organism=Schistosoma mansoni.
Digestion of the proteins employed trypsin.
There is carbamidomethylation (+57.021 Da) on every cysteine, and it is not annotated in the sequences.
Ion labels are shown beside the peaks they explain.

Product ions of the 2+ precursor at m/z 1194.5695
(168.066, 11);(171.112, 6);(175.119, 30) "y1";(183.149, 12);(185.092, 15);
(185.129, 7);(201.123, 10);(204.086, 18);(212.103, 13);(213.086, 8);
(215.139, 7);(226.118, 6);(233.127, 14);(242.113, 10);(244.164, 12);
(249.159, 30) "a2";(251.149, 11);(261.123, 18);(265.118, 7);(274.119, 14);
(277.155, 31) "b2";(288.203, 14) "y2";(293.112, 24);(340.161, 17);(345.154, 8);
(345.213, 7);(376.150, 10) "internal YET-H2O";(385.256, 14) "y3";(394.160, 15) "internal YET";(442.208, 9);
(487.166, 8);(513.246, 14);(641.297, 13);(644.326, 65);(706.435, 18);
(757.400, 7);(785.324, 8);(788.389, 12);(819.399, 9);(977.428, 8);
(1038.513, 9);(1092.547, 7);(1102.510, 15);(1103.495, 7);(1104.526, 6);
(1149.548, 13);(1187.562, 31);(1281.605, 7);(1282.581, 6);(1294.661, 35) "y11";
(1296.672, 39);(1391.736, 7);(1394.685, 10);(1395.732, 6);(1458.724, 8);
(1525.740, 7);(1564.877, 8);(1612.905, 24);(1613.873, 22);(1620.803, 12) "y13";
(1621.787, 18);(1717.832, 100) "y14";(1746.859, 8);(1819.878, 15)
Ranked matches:
- YIYETPYYTTTYSNIEPIR as its M+1 isotope: low